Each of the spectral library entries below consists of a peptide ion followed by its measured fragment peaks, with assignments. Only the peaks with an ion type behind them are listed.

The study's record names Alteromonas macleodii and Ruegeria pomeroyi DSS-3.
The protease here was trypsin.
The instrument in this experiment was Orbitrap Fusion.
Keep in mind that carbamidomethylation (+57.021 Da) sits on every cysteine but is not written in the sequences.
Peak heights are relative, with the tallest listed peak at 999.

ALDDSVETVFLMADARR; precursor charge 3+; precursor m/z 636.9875
m/z 157.133 (I=999) <a2>
m/z 173.128 (I=60) <TV-CO internal>
m/z 175.119 (I=339) <y1>
m/z 183.113 (I=62) <TV-H2O internal>
m/z 185.128 (I=376) <b2>
m/z 201.123 (I=125) <TV internal>
m/z 203.066 (I=51) <DS internal>
m/z 229.118 (I=102) <LD internal>
m/z 231.061 (I=47) <DD internal>
m/z 300.082 (I=114) <DDS-H2O internal>
m/z 300.154 (I=92) <b3>
m/z 318.092 (I=113) <DDS internal>
m/z 402.257 (I=222) <y3>
m/z 490.263 (I=44) <y8^2>
m/z 539.797 (I=47) <y9^2>
m/z 590.318 (I=154) <y10^2>
m/z 645.835 (I=44) <y11-H2O^2>
m/z 654.839 (I=254) <y11^2>
m/z 704.374 (I=151) <y12^2>
m/z 719.366 (I=77) <y6>
m/z 747.889 (I=429) <y13^2>
m/z 805.403 (I=369) <y14^2>
m/z 815.422 (I=68) <y7-NH3>
m/z 832.452 (I=46) <y7>
m/z 853.909 (I=77) <y15-H2O^2>
m/z 854.410 (I=122) <y15-NH3^2>
m/z 862.916 (I=803) <y15^2>
m/z 962.489 (I=116) <y8-NH3>
m/z 1162.593 (I=44) <y10-NH3>
Match confidence: secure

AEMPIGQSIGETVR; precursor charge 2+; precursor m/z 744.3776
m/z 158.092 (I=75) <y1-NH3>
m/z 173.092 (I=263) <a2>
m/z 175.119 (I=197) <y1>
m/z 201.087 (I=630) <b2>
m/z 268.165 (I=102) <PIG internal>
m/z 314.117 (I=59) <b3-H2O>
m/z 332.127 (I=71) <b3>
m/z 342.184 (I=80) <MPI internal>
m/z 375.235 (I=88) <y3>
m/z 396.225 (I=83) <PIGQ internal>
m/z 561.298 (I=265) <y5>
m/z 578.819 (I=400) <y11^2>
m/z 644.341 (I=95) <y12^2>
m/z 644.841 (I=128) <y12^2 13C>
m/z 674.385 (I=122) <y6>
m/z 761.414 (I=343) <y7>
m/z 889.475 (I=162) <y8>
m/z 946.493 (I=999) <y9>
m/z 1059.578 (I=254) <y10>
m/z 1156.629 (I=659) <y11>
m/z 1287.667 (I=66) <y12>
Match confidence: secure

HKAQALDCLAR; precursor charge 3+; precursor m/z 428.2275
m/z 157.133 (I=90) <AL-CO internal>
m/z 158.092 (I=79) <y1-NH3>
m/z 175.119 (I=316) <y1>
m/z 185.128 (I=47) <AL internal>
m/z 200.103 (I=69) <AQ internal>
m/z 224.618 (I=39) <b4-NH3^2>
m/z 229.129 (I=80) <y2-NH3>
m/z 246.157 (I=154) <y2>
m/z 248.150 (I=58) <b2-H2O>
m/z 260.137 (I=191) <y4^2>
m/z 266.161 (I=142) <b2>
m/z 268.650 (I=51) <b5^2>
m/z 271.140 (I=58) <AQA internal>
m/z 274.122 (I=45) <CL internal>
m/z 276.065 (I=145) <DC internal>
m/z 313.187 (I=39) <QAL internal>
m/z 316.679 (I=36) <b6-NH3^2>
m/z 319.187 (I=78) <b3-H2O>
m/z 337.198 (I=74) <b3>
m/z 342.213 (I=57) <y3-NH3>
m/z 359.240 (I=285) <y3>
m/z 382.705 (I=34) <b7^2>
m/z 389.148 (I=88) <LDC internal>
m/z 448.229 (I=74) <b4-NH3>
m/z 465.257 (I=66) <b4>
m/z 501.258 (I=40) <y4-H2O>
m/z 502.245 (I=66) <y4-NH3>
m/z 508.300 (I=40) <a5>
m/z 519.270 (I=760) <y4>
m/z 536.294 (I=154) <b5>
m/z 616.285 (I=64) <y5-H2O>
m/z 617.275 (I=58) <y5-NH3>
m/z 634.297 (I=999) <y5>
m/z 747.381 (I=183) <y6>
m/z 818.418 (I=58) <y7>
Match confidence: secure